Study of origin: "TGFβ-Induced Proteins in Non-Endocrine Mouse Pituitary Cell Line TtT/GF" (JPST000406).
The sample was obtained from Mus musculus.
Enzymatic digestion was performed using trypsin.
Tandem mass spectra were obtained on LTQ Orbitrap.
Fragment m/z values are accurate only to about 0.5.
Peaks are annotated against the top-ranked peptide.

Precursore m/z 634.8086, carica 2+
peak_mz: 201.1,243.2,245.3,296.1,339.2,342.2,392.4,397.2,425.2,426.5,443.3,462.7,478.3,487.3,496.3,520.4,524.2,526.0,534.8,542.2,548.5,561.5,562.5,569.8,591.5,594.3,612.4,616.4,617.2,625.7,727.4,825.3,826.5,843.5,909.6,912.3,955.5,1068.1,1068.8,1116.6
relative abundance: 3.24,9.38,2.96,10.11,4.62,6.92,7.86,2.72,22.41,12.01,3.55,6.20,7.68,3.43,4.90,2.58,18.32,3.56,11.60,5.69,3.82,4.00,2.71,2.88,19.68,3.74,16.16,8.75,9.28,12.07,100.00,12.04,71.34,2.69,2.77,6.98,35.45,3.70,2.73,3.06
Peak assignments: 339.2 y_3 +GEK(+6) | 612.4 y_5 +WS | 727.4 y_6 +D | 826.5 y_7 +V | 955.5 y_8 +E | 478.3 y_8²⁺ | 534.8 y_9²⁺ +L | 201.1 b_2 +EA | 443.3 b_4 +LE | 542.2 b_5 +V | 843.5 b_7 +DW | 1116.6 b_10 +SGE | 594.3 y_5-H2O | 296.1 b_3-H2O | 425.2 b_4-H2O | 825.3 b_7-H2O | 625.7 prec-H2O²⁺
Possible sequences: {"EALEVDWSGEK(+6)": "confident"}
Backbone bonds with an ion: 8 of 10
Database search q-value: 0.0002
From protein: SUMO-activating enzyme subunit 1 (Sae1, Q9R1T2)
Position in protein: 222-232
Measured neutral mass: 1267.603 Da
Residues whose order the peaks leave open: E1-A2, G9-E10